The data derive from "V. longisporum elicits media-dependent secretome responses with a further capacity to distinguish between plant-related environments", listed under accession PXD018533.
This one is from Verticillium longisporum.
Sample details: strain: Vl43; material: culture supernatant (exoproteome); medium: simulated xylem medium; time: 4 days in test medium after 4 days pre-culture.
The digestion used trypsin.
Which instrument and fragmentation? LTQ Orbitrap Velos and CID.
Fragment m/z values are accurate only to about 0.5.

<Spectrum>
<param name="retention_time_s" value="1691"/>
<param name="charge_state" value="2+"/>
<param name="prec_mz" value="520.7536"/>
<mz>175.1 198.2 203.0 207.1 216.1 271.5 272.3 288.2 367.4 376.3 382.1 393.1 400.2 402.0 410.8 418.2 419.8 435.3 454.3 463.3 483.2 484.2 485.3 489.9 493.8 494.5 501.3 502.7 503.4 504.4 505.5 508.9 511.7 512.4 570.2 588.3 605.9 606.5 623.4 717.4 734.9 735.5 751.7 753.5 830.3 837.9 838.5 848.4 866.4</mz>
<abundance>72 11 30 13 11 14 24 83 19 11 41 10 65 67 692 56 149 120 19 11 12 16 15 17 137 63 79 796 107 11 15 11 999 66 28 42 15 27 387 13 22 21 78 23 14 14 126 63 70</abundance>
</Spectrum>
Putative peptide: DSSQTSFLR (confidence 0.99)
Chemical formula: C43H69N13O17
Bond coverage: 5 of 8
Stretches of unproven order: D1-S2, S3-Q4, T5-S6
Annotation: 288.2 [y2]; 435.3 [y3]; 623.4 [y5]; 838.5 [y7]; 419.8 [y7²⁺]; 203.0 [b2]; 753.5 [b7]; 866.4 [b8]; 410.8 [y7-H2O²⁺]; 272.3 [b3-H2O]; 400.2 [b4-H2O]; 501.3 [b5-H2O]; 588.3 [b6-H2O]; 848.4 [b8-H2O]; 511.7 [p-H2O²⁺]